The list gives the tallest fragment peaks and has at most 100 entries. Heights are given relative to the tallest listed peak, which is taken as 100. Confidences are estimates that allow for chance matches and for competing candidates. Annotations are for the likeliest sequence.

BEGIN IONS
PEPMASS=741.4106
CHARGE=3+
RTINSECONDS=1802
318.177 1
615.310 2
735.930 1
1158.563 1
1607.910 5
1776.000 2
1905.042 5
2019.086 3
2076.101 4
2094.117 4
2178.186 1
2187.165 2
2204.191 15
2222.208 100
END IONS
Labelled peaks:
ion	m/z
y3	318.18
y6	615.31
b12++	735.93
y10	1158.56
b13	1607.91
b15	1776.00
b16	1905.04
b17	2019.09
b18	2076.10
precursor	2222.21
ID: IQRTPKIQVYSRHPAENGK
Probability: 0.90
Mods: none; Molecular formula: C97H160N32O28; Calculated mass: 2221.2080 Da; Precursor error: +0.9 ppm; Matched intensity: 85%; Protein match: Beta-2-microglobulin (B2M, P61769); Residues: 21-39

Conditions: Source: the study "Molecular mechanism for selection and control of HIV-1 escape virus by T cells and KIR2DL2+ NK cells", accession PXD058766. Species in the dataset: Homo sapiens and Human immunodeficiency virus 1. Sample details: strain: CD4.221-C*12:02; material: B lymphoblastoid cells; treatment: HIV-1 NL4-3 PolV472A infection; genotype: virus Pol V472A mutant; time: 3 days post infection; extract: HLA class I peptides (W6/32 immunoprecipitation); fraction: odd fraction pool. The samples were not digested with a protease. The mass spectrometer used for acquisition was Q Exactive HF.